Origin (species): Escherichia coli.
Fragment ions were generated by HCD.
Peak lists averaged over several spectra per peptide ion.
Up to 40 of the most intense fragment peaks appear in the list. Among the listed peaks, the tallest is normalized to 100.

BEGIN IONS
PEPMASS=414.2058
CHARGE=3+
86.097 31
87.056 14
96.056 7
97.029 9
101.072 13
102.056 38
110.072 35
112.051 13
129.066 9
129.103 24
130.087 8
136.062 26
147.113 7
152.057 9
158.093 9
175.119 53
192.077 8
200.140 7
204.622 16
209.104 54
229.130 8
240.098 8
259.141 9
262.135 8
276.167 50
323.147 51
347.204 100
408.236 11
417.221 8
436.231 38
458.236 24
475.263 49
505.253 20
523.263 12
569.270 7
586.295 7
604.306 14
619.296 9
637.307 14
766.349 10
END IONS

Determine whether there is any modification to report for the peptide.
Negative.

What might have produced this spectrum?
AHNISNEQATR
Chance of being right: 99%
Runners-up: none in contention

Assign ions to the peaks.
86.097 immonium L/I | 87.056 immonium N | 101.072 immonium Q | 102.056 immonium E | 110.072 immonium H | 158.093 y1-NH3 | 175.119 y1 | 209.104 b2 | 229.130 y4-H2O++ | 259.141 y2-NH3 | 262.135 b5++ | 276.167 y2 | 323.147 b3 | 347.204 y3 | 408.236 a4 | 436.231 b4 | 458.236 y4-NH3 | 475.263 y4 | 505.253 b5-H2O | 523.263 b5 | 586.295 y5-H2O | 604.306 y5 | 619.296 b6-H2O | 637.307 b6 | 766.349 b7

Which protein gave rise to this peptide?
Protein TraG (traG, P33790), residues 600 to 610.

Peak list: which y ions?
y1, y2, y3, y4 and y5.